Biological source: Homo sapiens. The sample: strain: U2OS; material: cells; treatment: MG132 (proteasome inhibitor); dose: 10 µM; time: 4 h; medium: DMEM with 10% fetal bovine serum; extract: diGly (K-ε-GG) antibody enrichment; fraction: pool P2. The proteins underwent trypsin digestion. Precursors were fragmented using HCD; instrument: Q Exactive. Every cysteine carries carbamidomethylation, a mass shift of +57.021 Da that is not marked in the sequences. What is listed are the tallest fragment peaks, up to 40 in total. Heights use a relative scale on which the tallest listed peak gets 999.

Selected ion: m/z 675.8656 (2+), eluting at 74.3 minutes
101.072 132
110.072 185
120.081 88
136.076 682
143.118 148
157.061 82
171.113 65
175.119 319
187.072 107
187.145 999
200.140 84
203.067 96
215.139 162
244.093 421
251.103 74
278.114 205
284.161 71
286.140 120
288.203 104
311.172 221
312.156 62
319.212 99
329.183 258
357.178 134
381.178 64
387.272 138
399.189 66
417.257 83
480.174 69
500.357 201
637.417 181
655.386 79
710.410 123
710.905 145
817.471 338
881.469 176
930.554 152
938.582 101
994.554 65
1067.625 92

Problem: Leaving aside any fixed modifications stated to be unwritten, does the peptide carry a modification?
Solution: Yes, modified as follows: oxidation on M7 and a diglycine remnant of ubiquitin on K10.

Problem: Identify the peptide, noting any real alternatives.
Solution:
  ADGLLGM[Oxidation]FLK[GG]R [high]

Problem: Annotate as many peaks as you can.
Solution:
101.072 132 ?
110.072 185 ?
120.081 88 imm F
136.076 682 ?
143.118 148 ?
157.061 82 ?
171.113 65 ?
175.119 319 y1
187.072 107 b2
187.145 999 ?
200.140 84 ?
203.067 96 ?
215.139 162 ?
244.093 421 b3
251.103 74 ?
278.114 205 ?
284.161 71 ?
286.140 120 ?
288.203 104 ?
311.172 221 ?
312.156 62 ?
319.212 99 ?
329.183 258 a4
357.178 134 b4
381.178 64 ?
387.272 138 ?
399.189 66 ?
417.257 83 y2
480.174 69 ?
500.357 201 ?
637.417 181 ?
655.386 79 ?
710.410 123 ?
710.905 145 ?
817.471 338 y6-CH4SO
881.469 176 y6
930.554 152 y7-CH4SO
938.582 101 ?
994.554 65 y7
1067.625 92 ?

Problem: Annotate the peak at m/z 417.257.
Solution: The m/z 417.257 peak is y2, meaning the last 2 residues (KR), charge 1+.

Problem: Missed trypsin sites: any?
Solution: Missed cleavages: none.